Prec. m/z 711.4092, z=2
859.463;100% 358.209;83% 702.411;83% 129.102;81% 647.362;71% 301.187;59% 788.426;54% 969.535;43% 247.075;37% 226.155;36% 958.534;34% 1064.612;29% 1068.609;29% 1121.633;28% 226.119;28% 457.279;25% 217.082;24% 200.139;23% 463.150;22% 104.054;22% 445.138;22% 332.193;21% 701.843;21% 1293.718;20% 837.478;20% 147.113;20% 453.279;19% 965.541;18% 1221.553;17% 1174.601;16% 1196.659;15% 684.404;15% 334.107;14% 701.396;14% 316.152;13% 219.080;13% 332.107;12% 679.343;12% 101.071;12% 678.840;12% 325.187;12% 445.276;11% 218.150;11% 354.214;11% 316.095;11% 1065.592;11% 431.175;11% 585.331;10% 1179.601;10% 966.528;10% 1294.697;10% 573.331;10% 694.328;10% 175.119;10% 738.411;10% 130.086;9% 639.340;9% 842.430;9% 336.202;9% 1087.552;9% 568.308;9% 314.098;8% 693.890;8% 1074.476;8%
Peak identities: {"immonium Q": 101.07, "y1-H2O": 129.10, "y1-NH3": 130.09, "y1": 147.11, "PQ internal": 226.12, "b2": 226.16, "y3": 301.19, "PQV internal": 325.19, "b3-H2O": 336.20, "b3": 354.21, "y4": 358.21, "b4": 453.28, "y5": 457.28, "y6-NH3": 568.31, "y6": 585.33, "b6": 639.34, "y13(2+)": 647.36, "y7": 684.40, "precursor-H2O(2+)": 702.41, "b7": 738.41, "b8": 837.48, "b9": 965.54, "y10": 969.54, "b10": 1064.61, "y11": 1068.61, "b11": 1121.63, "y12": 1196.66, "y13": 1293.72}
Peptide: KPQVGEVVQVGPGK
P(correct): 99%
PTMs: none | Calculated monoisotopic mass: 1420.8038 Da | Precursor error: +0.0 ppm | Intensity explained: 55% | Cleavages seen: 11 of 13 | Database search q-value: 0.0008 | Precursor neutral mass: 1420.804 Da | Cleavage: one end was not made by the enzyme

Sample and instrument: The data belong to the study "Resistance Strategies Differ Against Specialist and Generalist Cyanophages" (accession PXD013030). Sample conditions: organism: Synechococcus; treatment: cyanophage infection. The protease here was trypsin. The instrument was Q Exactive, and the fragmentation method was HCD.